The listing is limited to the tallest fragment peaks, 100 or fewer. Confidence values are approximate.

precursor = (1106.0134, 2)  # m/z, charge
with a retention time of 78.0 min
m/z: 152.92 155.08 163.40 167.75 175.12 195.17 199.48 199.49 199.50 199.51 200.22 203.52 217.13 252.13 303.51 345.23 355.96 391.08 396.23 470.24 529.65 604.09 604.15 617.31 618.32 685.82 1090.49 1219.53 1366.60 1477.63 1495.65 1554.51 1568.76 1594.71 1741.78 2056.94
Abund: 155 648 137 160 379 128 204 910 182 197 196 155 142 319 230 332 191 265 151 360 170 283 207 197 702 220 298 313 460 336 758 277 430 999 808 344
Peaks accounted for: b2 155.08 | y1 175.12 | b3 252.13 | y3 345.23 | b5 470.24 | b6 617.31 | y6 618.32 | y10 1090.49 | y11 1219.53 | y12 1366.60 | y13-H2O 1477.63 | y13 1495.65 | y14 1594.71 | y15 1741.78 | y18 2056.94
ID: GPPFAFVEFEDELDASDAVR [0.99]
Molecular formula: C100H143N23O34
Precursor error: -2.0 ppm
Explained intensity: 59%
Bond coverage: 11 of 19
Protein: Arginine/serine-rich splicing factor, putative (A0A5K4F676)
Protein positions: 44-63

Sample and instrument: The biological material was derived from Schistosoma mansoni. Recorded for this sample: material: esophageal fragment; time: adult, 45 days after mouse infection. The protease used was trypsin.